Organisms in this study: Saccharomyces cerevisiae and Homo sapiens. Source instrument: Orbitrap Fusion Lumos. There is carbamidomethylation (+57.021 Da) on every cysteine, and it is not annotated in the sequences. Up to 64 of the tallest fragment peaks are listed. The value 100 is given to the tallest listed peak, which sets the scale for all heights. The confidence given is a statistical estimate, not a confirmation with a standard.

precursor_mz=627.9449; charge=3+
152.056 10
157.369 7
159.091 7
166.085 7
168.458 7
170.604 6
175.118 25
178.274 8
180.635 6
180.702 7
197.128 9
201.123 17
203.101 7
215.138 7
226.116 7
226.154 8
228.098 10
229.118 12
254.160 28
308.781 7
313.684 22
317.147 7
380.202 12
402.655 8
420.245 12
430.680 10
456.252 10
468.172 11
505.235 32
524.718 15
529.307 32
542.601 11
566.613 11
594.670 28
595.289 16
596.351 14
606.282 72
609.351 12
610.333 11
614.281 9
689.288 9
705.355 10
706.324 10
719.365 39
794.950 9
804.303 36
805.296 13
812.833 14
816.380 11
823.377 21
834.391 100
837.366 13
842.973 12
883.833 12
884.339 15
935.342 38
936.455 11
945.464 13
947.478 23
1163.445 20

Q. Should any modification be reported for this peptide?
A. Yes. Modification entry: phosphorylation on S4.

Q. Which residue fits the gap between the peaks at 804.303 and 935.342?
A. The gap equals 131.039 and corresponds to methionine (M), which has a residue mass of 131.040.

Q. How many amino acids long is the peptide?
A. A total of 16 residues.

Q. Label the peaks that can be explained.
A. y1 = 175.118, internal-LT-H2O = 197.128, internal-ID-CO = 201.123, internal-LT = 215.138, internal-ID = 229.118, b2 = 254.160, internal-TSQ = 317.147, b4-H3PO4 = 380.202, b7^2 = 402.655, b8^2 = 468.172, y4 = 505.235, b9^2 = 524.718, precursor-H3PO4^3 = 595.289, y5 = 606.282, b7-H3PO4 = 706.324, y6 = 719.365, b7 = 804.303, b7 isotope = 805.296, y7-H2O = 816.380, y7 = 834.391, b8-H3PO4 = 837.366, b8 = 935.342, y8 = 947.478, b10 = 1163.445

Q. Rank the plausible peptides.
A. RPGS[Phospho]PNDMIDLTSQDR (99%)

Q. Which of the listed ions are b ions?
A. b2, b7, b8, b9 and b10.